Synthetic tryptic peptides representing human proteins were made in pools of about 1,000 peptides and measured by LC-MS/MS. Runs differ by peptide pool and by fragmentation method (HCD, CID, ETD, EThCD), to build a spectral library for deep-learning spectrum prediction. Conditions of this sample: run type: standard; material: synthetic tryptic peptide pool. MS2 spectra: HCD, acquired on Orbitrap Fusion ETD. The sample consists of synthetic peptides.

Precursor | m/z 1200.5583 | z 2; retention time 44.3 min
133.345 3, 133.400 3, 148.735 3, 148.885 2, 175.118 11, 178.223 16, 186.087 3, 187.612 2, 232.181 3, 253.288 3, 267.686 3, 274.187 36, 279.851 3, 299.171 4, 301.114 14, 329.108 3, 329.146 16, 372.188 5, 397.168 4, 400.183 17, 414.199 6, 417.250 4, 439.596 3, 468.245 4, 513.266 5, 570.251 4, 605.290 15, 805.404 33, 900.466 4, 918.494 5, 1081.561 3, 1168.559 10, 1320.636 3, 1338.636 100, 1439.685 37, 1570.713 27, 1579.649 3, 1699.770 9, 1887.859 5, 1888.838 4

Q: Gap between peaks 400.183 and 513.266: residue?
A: gap=113.083; residue=leucine or isoleucine (L/I); residue mass=113.084

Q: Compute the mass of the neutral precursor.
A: Evaluating 2 × (m/z − 1.00728) gives 2399.102 Da.

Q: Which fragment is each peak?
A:
* 1338.636 = y11+
* 1439.685 = y12+
* 274.187 = y2+
* 805.404 = y7+
* 1570.713 = y13+
* 400.183 = b4+
* 329.146 = b3+
* 605.290 = y5+
* 301.114 = int DNA
* 175.118 = y1+
* 1699.770 = y14+
* 414.199 = int DNAL
* 513.266 = b5+
* 372.188 = y3-NH3+
* 918.494 = y8+
* 1887.859 = y16+
* 299.171 = int NAL
* 1888.838 = y16+ isotope
* 1081.561 = y9+
* 186.087 = int NA
* 1320.636 = y11-H2O+

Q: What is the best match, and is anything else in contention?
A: VDNALSTEMTPC[Carbamidomethyl]YISLSEDVR
Estimated probability: 99%

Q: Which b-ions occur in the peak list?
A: b3, b4 and b5.